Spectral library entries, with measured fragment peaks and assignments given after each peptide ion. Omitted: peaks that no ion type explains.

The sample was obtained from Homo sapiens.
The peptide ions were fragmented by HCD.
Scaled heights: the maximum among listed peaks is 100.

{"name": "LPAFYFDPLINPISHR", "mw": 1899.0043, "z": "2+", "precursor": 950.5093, "masses": [120.081, 136.076, 141.103, 169.097, 175.119, 183.149, 201.123, 211.144, 264.170, 282.181, 283.143, 311.139, 312.176, 316.166, 382.179, 399.209, 401.256, 426.168, 429.249, 458.207, 479.229, 523.809, 564.317, 573.235, 592.312, 609.347, 626.297, 711.383, 723.391, 739.382, 741.324, 809.919, 836.471, 845.443, 854.412, 893.964, 942.005, 1029.578, 1046.611, 1064.537, 1161.637, 1308.701, 1471.769, 1618.835, 1689.868], "heights": [7, 2, 2, 12, 9, 9, 8, 13, 2, 13, 5, 4, 2, 23, 2, 7, 14, 2, 11, 2, 14, 5, 9, 4, 7, 16, 5, 4, 19, 1, 14, 4, 5, 1, 20, 8, 2, 5, 100, 2, 21, 21, 17, 6, 5], "assignment": ["Imm-F", "Imm-Y", "PA-CO internal", "PA internal", "y1", "a2", "IS internal", "b2", "b3-H2O", "b3", "FY-CO internal", "FY internal", "y2", "PAF internal", "y3-NH3", "y3", "a4", "YFD internal", "b4", "FYF internal", "PAFY internal", "y9++", "a5", "FYFD internal", "b5", "y5", "PAFYF internal", "a6", "y6", "b6", "PAFYFD internal", "y13++", "y7", "y14++", "b7", "y15++", "precursor-NH3++", "y9-NH3", "y9", "b9", "y10", "y11", "y12", "y13", "y14"]}
Match probability: 99%

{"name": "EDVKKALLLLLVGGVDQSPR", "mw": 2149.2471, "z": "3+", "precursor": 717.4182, "masses": [101.072, 175.119, 199.181, 227.175, 272.172, 298.213, 340.260, 359.204, 411.296, 487.264, 602.291, 701.359, 758.381, 815.402, 914.471, 1027.555, 1140.640], "heights": [6, 6, 6, 8, 8, 6, 6, 10, 5, 14, 15, 9, 41, 100, 45, 21, 8], "assignment": ["Imm-Q", "y1", "LL-CO internal", "LL internal", "y2", "ALL internal", "LLL internal", "y3", "ALLL internal", "y4", "y5", "y6", "y7", "y8", "y9", "y10", "y11"]}
Match probability: 90%

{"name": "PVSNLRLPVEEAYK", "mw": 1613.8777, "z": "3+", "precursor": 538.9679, "masses": [102.055, 129.102, 130.086, 136.076, 147.113, 169.134, 197.129, 201.124, 229.118, 292.166, 310.176, 334.198, 381.213, 439.265, 471.266, 510.256, 553.321, 609.348, 617.841, 639.299, 709.885, 750.415, 759.419, 780.471, 835.420], "heights": [13, 31, 25, 65, 46, 100, 30, 16, 9, 5, 32, 5, 16, 3, 5, 7, 5, 6, 8, 5, 93, 4, 50, 11, 12], "assignment": ["Imm-E", "y1-H2O", "y1-NH3", "Imm-Y", "y1", "a2", "b2", "VE-CO internal", "VE internal", "y2-H2O", "y2", "b6++", "y3", "b8++", "SNLR internal", "y4", "b10++", "y10++", "b11++", "y5", "y12++", "y13-H2O++", "y13++", "b7", "y7"]}
Match probability: 99%

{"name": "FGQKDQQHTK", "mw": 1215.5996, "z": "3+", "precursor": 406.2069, "masses": [101.071, 110.071, 120.080, 129.102, 130.086, 147.112, 177.101, 186.086, 205.096, 222.122, 230.149, 239.112, 248.159, 367.208, 385.217, 429.207, 433.726, 434.218, 442.731, 496.254, 497.755, 498.249, 513.278, 526.266, 526.760, 535.271, 623.323, 624.307, 641.334, 738.350, 739.340, 756.359, 866.441, 867.431, 884.454], "heights": [4, 10, 100, 28, 4, 5, 4, 5, 3, 1, 2, 2, 6, 2, 4, 3, 2, 2, 5, 1, 3, 4, 1, 3, 4, 10, 1, 3, 2, 3, 2, 8, 1, 1, 5], "assignment": ["Imm-Q", "Imm-H", "Imm-F", "y1-H2O", "y1-NH3", "y1", "a2", "GQ internal", "b2", "b4-H2O++", "y2-H2O", "HT internal", "y2", "y3-H2O", "y3", "GQKD internal", "y7-H2O++", "y7-NH3++", "y7++", "y4-NH3", "y8-H2O++", "y8-NH3++", "y4", "y9-H2O++", "y9-NH3++", "y9++", "y5-H2O", "y5-NH3", "y5", "y6-H2O", "y6-NH3", "y6", "y7-H2O", "y7-NH3", "y7"]}
Match probability: 99%

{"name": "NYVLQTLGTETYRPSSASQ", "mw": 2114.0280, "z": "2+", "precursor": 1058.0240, "masses": [136.076, 213.160, 234.109, 242.150, 250.119, 278.114, 325.187, 341.219, 343.199, 349.187, 360.155, 377.183, 473.240, 490.267, 576.263, 701.363, 719.373, 732.364, 895.427, 996.477, 1125.518, 1226.568, 1265.576, 1266.573, 1283.589, 1396.674, 1497.719, 1539.785, 1607.771, 1608.760, 1625.781, 1720.852, 1738.863], "heights": [14, 7, 7, 8, 40, 68, 6, 14, 5, 7, 6, 100, 3, 17, 18, 7, 7, 16, 10, 21, 13, 22, 3, 8, 95, 36, 42, 10, 3, 11, 23, 3, 19], "assignment": ["Imm-Y", "VL internal", "y2", "LQ internal", "a2", "b2", "LQT-H2O internal", "VLQ internal", "LQT internal", "a3", "b3-NH3", "b3", "b4-NH3", "b4", "y6", "b6-H2O", "b6", "y7", "y8", "y9", "y10", "y11", "y12-H2O", "y12-NH3", "y12", "y13", "y14", "b13", "y15-H2O", "y15-NH3", "y15", "y16-H2O", "y16"]}
Match probability: 99%

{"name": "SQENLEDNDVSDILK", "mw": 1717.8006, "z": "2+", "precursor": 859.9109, "masses": [101.071, 102.055, 129.102, 130.086, 147.113, 188.103, 199.071, 201.123, 216.098, 228.134, 229.118, 244.093, 260.197, 345.141, 357.176, 373.280, 442.156, 459.181, 488.309, 544.273, 555.243, 572.268, 575.340, 674.407, 789.436, 903.482, 1018.506, 1129.536, 1147.549, 1242.613, 1260.631, 1374.673, 1486.701, 1503.720], "heights": [6, 11, 26, 17, 32, 6, 15, 6, 100, 6, 6, 10, 16, 28, 10, 5, 20, 20, 6, 12, 6, 16, 31, 15, 5, 23, 53, 15, 76, 8, 21, 34, 5, 21], "assignment": ["Imm-Q", "Imm-E", "y1-H2O", "y1-NH3", "y1", "a2", "b2-NH3", "DI-CO internal", "b2", "NL internal", "DI internal", "EN internal", "y2", "b3", "ENL internal", "y3", "b4-NH3", "b4", "y4", "a5", "b5-NH3", "b5", "y5", "y6", "y7", "y8", "y9", "y10-H2O", "y10", "y11-H2O", "y11", "y12", "y13-NH3", "y13"]}
Match probability: 99%